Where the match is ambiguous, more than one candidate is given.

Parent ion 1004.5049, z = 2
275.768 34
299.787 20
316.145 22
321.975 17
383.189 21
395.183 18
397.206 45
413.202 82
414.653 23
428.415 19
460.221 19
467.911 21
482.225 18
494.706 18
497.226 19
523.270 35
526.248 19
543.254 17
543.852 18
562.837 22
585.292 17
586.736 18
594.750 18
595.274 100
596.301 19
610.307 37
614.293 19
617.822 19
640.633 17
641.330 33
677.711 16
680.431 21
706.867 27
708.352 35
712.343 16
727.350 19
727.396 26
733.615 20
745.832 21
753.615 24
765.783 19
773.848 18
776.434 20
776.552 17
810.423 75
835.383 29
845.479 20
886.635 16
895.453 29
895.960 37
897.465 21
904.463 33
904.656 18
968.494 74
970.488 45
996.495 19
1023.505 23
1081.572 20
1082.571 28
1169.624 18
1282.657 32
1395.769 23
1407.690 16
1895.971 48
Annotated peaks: 523.270 y5+, 610.307 y6+, 810.423 y8+, 897.465 y9+, 968.494 y10+, 1081.572 y11+, 1282.657 y13+, 904.463 y18++, 397.206 b4+, 526.248 b5+, 895.453 y18-H2O++, 895.960 y18-NH3++, 595.274 b6-H2O+, 708.352 b7-H2O+, 1023.505 b10-NH3+, 413.202 int. SPVE
Assignment: (+42.01)-ASPVESLNSIASSISTSSTK (secure, 99%)
Modifications: acetylation on the N-terminus | Molecular formula: C83H142N22O35 | Theoretical neutral mass: 2007.0008 Da | Intensity explained: 40% | Bond coverage: 10 of 19 | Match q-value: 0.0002

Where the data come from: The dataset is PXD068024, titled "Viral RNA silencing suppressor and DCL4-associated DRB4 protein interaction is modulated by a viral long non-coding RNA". Sample species: Nicotiana benthamiana. Conditions of this sample: material: leaf; treatment: TurboID-EYFP-p14 (bait); extract: streptavidin enrichment of biotinylated proteins; dose: 200 µM biotin; time: 40 h post-infiltration plus 6 h biotin; method: timsTOF Pro 2, DDA. Digestion: trypsin.